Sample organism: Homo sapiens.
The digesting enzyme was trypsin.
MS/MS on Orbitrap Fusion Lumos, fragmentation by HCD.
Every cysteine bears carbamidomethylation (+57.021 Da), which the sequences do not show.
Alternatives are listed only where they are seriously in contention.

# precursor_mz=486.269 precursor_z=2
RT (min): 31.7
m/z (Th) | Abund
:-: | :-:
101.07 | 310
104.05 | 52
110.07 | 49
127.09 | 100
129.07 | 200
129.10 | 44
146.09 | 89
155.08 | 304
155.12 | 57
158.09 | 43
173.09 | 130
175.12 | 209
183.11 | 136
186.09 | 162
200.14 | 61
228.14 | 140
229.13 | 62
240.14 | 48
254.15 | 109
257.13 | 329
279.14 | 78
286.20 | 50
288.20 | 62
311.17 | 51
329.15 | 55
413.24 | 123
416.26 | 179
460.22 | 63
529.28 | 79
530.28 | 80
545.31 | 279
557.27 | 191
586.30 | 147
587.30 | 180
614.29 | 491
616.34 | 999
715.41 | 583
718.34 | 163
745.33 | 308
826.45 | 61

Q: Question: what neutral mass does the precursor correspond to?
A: 970.523 Da. Working: subtract the proton mass 1.00728 from the m/z, then multiply by 2.

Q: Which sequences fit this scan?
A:
1. AGQVAEQLR 0.99

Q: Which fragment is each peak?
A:
101.07: a2
129.07: b2
158.09: y1-NH3
175.12: y1
186.09: internal-GQ
200.14: internal-QV-CO
228.14: internal-QV
229.13: a3
257.13: b3
288.20: y2
329.15: internal-AEQ
413.24: y7-H2O²⁺
416.26: y3
545.31: y4
616.34: y5
715.41: y6
826.45: y7-NH3

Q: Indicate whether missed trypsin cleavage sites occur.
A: No missed cleavages.

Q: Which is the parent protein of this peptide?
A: Laminin subunit beta-3 (LAMB3, Q13751), residues 832 to 840.

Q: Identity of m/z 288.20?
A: mz=288.20; ion=y2; description=the last 2 residues (LR), charge 1+